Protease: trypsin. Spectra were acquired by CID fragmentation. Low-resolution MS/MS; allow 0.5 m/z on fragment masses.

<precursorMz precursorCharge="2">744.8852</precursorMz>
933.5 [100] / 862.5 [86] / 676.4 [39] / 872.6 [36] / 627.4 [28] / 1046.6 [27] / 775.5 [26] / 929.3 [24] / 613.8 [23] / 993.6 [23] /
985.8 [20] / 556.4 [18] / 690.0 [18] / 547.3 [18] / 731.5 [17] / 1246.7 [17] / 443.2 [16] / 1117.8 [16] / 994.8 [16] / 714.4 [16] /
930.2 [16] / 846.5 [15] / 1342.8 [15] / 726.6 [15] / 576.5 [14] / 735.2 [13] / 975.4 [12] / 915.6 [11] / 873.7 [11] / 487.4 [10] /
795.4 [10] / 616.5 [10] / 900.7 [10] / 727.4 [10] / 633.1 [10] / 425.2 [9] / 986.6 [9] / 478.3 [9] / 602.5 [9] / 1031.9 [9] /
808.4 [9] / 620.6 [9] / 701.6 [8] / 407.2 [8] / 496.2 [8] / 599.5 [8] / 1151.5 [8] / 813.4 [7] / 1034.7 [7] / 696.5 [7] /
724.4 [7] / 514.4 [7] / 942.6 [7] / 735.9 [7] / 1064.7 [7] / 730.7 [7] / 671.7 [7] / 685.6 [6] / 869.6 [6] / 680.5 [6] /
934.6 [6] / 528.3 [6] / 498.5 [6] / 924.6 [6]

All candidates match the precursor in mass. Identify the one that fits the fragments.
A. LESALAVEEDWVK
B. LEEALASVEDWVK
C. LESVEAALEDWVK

B. For the b and y ions, the match counts are 8 for A, 15 for B and 6 for C.

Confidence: 99%
Explained peaks: 425.2 -> b(4)-18; 443.2 -> b(4); 528.3 -> a(5); 547.3 -> y(4); 556.4 -> b(5); 627.4 -> b(6); 676.4 -> y(5); 696.5 -> b(7)-18; 714.4 -> b(7); 735.9 -> parent-18^2; 775.5 -> y(6); 795.4 -> b(8)-18; 813.4 -> b(8); 862.5 -> y(7); 924.6 -> b(9)-18; 933.5 -> y(8); 934.6 -> y(8) 13C; 942.6 -> b(9); 1046.6 -> y(9); 1117.8 -> y(10); 1246.7 -> y(11); 1342.8 -> b(12)